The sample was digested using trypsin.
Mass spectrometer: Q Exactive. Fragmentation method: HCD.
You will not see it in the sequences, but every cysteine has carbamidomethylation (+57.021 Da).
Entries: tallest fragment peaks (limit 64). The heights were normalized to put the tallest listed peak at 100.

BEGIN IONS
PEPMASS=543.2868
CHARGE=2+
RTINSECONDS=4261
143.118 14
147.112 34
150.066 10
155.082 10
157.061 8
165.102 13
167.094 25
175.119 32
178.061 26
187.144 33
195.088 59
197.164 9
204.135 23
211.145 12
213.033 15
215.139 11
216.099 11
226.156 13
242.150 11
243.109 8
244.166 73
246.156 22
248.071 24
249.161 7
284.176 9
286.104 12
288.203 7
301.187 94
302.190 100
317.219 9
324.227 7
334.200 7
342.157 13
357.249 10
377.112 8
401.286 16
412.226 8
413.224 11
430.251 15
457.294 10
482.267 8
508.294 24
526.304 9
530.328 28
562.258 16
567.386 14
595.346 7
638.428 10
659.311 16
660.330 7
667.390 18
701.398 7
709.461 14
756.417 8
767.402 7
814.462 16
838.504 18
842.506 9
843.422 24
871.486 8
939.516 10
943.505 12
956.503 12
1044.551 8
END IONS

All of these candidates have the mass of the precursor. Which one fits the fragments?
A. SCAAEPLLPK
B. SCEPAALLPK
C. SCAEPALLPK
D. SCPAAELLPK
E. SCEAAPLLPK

The answer is E, SCEAAPLLPK. Matched b and y ions stand at 6 for A, 7 for B, 6 for C, 5 for D and 9 for E.

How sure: very strong, 99%
Explained peaks: y2 244.166; y1 147.112; b2 248.071; y8 838.504; y5 567.386; y7 709.461; y2-H2O 226.156; y6 638.428; y3 357.249; b3 377.112
Probably co-isolated: GHFQNTEFHELIR/3 at m/z 543.27, with y1 175.119; b2 195.088; y2 288.203; b3 342.157; y3 401.286; y4 530.328; y5 667.390; y6 814.462; y7 943.505; y8 1044.551